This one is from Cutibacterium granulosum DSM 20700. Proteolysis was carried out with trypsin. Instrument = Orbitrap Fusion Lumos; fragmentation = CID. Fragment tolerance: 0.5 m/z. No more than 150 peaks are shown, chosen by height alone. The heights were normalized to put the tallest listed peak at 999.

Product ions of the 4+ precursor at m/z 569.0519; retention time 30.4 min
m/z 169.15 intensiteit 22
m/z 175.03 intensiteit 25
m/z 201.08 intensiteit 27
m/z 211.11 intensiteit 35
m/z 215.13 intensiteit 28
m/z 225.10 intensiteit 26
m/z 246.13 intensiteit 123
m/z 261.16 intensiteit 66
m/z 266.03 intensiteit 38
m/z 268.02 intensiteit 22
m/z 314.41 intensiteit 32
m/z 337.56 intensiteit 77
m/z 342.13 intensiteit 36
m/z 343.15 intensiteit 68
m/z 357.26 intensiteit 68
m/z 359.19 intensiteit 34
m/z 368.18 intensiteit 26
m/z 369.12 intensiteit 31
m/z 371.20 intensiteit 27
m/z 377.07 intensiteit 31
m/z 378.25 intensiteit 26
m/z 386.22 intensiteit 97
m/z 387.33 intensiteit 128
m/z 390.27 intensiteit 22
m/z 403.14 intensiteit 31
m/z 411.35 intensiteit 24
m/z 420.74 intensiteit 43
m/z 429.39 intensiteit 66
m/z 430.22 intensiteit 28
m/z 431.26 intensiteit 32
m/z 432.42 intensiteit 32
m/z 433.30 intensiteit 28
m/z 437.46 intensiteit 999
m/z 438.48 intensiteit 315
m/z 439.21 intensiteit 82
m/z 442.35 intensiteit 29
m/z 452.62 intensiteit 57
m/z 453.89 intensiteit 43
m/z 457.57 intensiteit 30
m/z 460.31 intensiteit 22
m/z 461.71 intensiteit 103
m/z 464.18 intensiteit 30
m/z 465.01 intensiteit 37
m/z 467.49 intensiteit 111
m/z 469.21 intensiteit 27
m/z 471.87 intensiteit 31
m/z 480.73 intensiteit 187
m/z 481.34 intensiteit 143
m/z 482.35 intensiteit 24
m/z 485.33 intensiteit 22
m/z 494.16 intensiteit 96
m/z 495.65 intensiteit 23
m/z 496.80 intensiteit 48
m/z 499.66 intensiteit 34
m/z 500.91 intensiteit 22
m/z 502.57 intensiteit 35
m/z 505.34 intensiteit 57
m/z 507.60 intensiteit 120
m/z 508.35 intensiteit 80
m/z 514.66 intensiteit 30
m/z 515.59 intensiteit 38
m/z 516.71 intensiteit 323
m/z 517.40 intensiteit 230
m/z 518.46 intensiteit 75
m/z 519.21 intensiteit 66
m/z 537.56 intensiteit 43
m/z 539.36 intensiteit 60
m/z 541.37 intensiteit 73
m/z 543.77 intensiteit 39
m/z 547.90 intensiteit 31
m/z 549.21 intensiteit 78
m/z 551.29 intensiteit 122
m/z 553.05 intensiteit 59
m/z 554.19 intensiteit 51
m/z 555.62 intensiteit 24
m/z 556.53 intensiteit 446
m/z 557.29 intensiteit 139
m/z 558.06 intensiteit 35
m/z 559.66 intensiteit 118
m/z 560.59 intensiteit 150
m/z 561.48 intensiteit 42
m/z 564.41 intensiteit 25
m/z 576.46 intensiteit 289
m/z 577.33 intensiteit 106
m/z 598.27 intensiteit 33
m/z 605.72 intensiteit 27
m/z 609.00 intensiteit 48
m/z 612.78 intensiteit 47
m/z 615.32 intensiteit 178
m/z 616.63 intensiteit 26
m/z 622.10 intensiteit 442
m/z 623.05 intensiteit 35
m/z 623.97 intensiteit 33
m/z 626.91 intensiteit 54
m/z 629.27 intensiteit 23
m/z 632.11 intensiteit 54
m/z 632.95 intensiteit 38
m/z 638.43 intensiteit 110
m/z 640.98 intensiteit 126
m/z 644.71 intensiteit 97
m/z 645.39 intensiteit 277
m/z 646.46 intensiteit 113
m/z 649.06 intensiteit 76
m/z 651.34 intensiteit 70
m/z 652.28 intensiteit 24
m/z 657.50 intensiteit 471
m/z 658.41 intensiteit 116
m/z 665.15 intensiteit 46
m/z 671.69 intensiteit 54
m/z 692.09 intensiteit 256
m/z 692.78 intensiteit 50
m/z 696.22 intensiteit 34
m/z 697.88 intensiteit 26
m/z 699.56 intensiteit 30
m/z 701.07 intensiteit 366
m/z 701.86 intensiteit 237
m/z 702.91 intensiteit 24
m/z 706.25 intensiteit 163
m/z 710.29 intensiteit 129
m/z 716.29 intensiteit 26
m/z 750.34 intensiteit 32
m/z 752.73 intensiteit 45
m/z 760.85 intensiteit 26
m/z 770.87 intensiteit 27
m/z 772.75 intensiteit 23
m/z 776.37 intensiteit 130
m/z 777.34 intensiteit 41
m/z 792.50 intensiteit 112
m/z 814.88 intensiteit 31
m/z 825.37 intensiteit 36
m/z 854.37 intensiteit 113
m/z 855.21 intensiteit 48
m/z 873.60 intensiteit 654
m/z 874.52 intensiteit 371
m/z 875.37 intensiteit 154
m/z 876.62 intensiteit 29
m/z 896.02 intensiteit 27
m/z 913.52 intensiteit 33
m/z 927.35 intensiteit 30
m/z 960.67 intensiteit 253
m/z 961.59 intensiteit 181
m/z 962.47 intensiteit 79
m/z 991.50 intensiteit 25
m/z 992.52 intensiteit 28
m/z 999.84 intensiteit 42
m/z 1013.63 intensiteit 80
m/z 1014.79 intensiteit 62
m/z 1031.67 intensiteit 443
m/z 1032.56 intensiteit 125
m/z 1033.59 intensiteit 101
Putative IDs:
1. GGHRPAPPSGNTLASPMQGTIVK, confident
Chemical formula: C97H161N31O30S; Matched intensity: 48%; Bond coverage: 9 of 22; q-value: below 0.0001; Source protein: biotin carboxylase (H641_06855, U1F989); Location: 510-532; Species: Cutibacterium granulosum; Measured neutral mass: 2272.178 Da
Fragment ions:
ion	m/z
y2	246.13
y8++	437.46
b5	505.34
y10++	516.71
y5	517.40
y5 isotope	518.46
b12-H2O++	556.53
b6	576.46
b6 isotope	577.33
b13++	622.10
y6	645.39
y6 isotope	646.46
b14++	657.50
b15-H2O++	692.09
b15++	701.07
y7	776.37
y7 isotope	777.34
y8	873.60
y8 isotope	874.52
y9	960.67
y9 isotope	961.59
y10-H2O	1013.63
y10	1031.67
y10 isotope	1032.56